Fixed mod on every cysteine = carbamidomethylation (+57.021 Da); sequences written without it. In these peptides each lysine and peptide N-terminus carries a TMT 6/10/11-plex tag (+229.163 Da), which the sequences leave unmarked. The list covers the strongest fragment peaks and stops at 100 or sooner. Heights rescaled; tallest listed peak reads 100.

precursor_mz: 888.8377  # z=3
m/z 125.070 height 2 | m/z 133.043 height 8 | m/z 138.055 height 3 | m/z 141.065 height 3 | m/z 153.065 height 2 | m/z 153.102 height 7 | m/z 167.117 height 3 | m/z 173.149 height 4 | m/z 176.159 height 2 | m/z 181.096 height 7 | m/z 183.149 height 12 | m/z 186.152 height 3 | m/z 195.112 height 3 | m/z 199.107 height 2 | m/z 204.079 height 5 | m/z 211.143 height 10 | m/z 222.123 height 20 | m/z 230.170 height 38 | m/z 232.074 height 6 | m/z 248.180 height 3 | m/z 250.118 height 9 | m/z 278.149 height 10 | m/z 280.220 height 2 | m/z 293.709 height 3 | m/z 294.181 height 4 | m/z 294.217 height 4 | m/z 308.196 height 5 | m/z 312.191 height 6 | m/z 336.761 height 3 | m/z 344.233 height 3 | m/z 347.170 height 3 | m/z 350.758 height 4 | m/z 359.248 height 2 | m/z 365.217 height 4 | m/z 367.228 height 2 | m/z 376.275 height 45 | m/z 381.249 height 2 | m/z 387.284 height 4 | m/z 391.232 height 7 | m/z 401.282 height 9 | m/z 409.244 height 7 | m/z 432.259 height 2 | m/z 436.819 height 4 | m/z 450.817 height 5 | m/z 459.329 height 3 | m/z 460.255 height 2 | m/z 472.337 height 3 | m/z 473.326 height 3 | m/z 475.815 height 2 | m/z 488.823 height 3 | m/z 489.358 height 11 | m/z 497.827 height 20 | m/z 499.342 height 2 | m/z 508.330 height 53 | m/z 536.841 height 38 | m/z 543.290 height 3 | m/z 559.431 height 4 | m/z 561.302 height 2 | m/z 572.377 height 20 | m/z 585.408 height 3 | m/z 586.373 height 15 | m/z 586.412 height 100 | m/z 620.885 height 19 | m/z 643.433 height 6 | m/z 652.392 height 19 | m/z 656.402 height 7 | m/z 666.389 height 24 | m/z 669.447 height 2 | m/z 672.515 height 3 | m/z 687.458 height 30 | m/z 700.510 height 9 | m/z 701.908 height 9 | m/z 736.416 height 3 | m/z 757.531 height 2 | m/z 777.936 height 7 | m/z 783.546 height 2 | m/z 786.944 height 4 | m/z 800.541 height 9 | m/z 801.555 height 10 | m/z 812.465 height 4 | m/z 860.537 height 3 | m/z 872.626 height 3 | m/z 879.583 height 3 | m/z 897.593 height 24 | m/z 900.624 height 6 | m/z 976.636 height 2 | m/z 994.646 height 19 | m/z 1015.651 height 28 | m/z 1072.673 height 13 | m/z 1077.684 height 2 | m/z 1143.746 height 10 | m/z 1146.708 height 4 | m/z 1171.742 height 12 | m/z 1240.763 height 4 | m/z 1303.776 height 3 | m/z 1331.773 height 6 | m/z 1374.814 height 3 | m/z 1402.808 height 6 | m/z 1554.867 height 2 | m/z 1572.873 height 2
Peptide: KLTVN(+0.98)GVCAS(+79.97)TPPLTPIK [high]
Modifications: deamidation on N5 and phosphorylation on S10 | Elemental formula: C108[13C]12H206N24[15N]3O35PS | Calculated mass: 2663.4942 Da | Mass error: -1.1 ppm | Intensity explained: 76% | Source protein: ERBB receptor feedback inhibitor 1 (ERRFI1, Q9UJM3) | Protein positions: 117-134 | Observed mass: 2663.491 Da | Residues whose order the peaks leave open: S10-T11
Assigned peaks: 133.043 -> imm. C(cam); 167.117 -> internal PP-CO; 181.096 -> internal TP-H2O; 183.149 -> internal PL-CO; 195.112 -> internal PP; 199.107 -> internal TP; 204.079 -> internal CA-CO; 211.143 -> internal PL; 230.170 -> intact tag; 232.074 -> internal CA; 293.709 -> y3++; 294.181 -> internal PLT-H2O; 294.217 -> b1++; 308.196 -> internal PPL; 312.191 -> internal PLT; 344.233 -> y4++; 350.758 -> b2++; 359.248 -> y1-NH3+; 376.275 -> y1+; 401.282 -> b3++; 409.244 -> internal TPPL; 450.817 -> b4++; 472.337 -> y2-NH3+; 488.823 -> y7-H2O++; 489.358 -> y2+; 497.827 -> y7++; 508.330 -> b5++; 536.841 -> b6++; 559.431 -> a1+; 586.373 -> b7++; 586.412 -> y3+; 666.389 -> b8++; 669.447 -> y4-H2O+; 672.515 -> a2+; 687.458 -> y4+; 700.510 -> b2+; 701.908 -> b9++; 736.416 -> b10-H3PO4++; 783.546 -> b3-H2O+; 786.944 -> b11-H3PO4++; 800.541 -> y5+; 801.555 -> b3+; 872.626 -> a4+; 879.583 -> y6-H2O+; 897.593 -> y6+; 900.624 -> b4+; 976.636 -> y7-H2O+; 994.646 -> y7+; 1015.651 -> b5+; 1072.673 -> b6+; 1077.684 -> y8-H2O+; 1143.746 -> a7+; 1171.742 -> b7+; 1303.776 -> a8+; 1331.773 -> b8+; 1374.814 -> a9+; 1402.808 -> b9+; 1572.873 -> b11-H3PO4+

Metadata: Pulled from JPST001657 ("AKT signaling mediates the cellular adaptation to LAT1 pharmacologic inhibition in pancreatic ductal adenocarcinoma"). The specimen is from Homo sapiens. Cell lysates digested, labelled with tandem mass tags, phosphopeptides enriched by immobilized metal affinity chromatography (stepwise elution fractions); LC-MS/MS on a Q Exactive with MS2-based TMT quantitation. For digestion, trypsin was used. The mass spectrometer used for acquisition was Q Exactive.